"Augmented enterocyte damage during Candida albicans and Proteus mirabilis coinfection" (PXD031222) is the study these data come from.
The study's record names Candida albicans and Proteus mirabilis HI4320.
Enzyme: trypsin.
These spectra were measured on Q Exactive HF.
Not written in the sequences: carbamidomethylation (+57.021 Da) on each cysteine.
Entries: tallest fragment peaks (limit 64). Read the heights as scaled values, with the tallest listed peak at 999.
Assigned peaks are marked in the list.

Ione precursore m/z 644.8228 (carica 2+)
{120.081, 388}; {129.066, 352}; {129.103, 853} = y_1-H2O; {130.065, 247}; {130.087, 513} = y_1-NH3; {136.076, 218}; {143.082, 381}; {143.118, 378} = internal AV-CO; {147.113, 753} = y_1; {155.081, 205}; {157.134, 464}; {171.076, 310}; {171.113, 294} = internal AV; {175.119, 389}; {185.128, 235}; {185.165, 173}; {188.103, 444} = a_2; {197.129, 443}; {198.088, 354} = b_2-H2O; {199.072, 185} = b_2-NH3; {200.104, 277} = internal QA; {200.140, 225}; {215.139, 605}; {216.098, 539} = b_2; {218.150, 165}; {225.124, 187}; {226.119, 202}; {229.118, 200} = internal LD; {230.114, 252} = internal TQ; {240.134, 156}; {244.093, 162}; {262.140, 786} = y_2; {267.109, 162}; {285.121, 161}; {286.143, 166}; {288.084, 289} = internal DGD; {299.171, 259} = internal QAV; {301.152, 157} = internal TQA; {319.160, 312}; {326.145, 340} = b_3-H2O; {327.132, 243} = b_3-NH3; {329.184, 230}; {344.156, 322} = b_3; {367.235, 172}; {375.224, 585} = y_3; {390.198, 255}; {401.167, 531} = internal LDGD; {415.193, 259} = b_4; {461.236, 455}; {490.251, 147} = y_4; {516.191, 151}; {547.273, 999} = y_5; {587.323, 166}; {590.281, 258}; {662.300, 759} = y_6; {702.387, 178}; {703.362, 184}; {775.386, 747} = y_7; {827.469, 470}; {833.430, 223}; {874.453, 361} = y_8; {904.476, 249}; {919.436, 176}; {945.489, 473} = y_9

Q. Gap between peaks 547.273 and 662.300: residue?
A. Spacing 115.027 -> aspartate (D), residue mass 115.027.

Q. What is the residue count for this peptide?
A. 12 residues in total.

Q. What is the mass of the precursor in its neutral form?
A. With 1.00728 as the proton mass, (m/z − 1.00728) × 2 = 1287.631 Da.

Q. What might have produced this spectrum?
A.
#1 NTQAVLDGDLDK (confident, 99%)
Likely also present: ELQDTLEAAGDK (2+, m/z 645.32): y_3 319.160, y_4 390.198, y_5 461.236, y_6 590.281, y_7 703.362, y_9 919.436